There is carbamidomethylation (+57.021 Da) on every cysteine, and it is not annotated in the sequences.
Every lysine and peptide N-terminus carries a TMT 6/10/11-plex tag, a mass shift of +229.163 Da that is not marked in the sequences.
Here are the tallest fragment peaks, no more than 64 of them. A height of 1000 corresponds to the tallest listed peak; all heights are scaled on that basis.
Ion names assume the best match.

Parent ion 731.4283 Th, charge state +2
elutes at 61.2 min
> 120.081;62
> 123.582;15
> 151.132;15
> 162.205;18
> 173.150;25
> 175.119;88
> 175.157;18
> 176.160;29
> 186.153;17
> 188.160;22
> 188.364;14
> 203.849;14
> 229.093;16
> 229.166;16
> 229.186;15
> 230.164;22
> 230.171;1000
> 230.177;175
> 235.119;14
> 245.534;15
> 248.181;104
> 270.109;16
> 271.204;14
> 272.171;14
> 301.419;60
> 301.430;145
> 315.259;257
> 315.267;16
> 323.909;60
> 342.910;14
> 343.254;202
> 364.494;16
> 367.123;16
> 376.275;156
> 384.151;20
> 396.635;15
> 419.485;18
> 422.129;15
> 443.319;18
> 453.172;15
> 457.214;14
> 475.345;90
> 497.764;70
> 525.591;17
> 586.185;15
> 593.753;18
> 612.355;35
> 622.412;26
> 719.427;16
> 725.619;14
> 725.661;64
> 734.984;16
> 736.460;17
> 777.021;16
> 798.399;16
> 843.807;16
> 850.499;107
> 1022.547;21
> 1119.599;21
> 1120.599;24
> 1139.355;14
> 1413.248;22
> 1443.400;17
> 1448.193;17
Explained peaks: y1 +K 376.275; y2 +V 475.345; y3 +F 622.412; y4 +N 736.460; y5 +N 850.499; y7 +GN[Deamidated] 1022.547; y8 +P 1119.599; b1 +I 343.254; b4 +PGN[Deamidated] 612.355; y4-NH3 719.427; a1 315.259; internal PGN[Deamidated] 270.109; internal PGN[Deamidated]N 384.151; F immonium 120.081; whole tag 230.171; y8 iso1 1120.599
Proposed peptide: IPGN[Deamidated]NNFVK, probability 0.98
Modified residues: deamidation on N4; Theoretical neutral mass: 1460.8393 Da; Precursor error: +1.9 ppm; Explained intensity: 59%; Bonds covered: 7 of 8; Protein's organism: Mus musculus; Measured neutral mass: 1460.842 Da

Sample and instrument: The sample analysed here came from Mus musculus. Sample conditions: run type: fraction series; material: hippocampus; time: 12 months of age; extract: RIPA-insoluble fraction (8 M urea, 2% SDS); tmt mix: wild type and N40K transgenic; fraction: 15. Enzyme used for proteolysis: trypsin. The mass spectrometer used was Q Exactive HF, with HCD as the fragmentation method.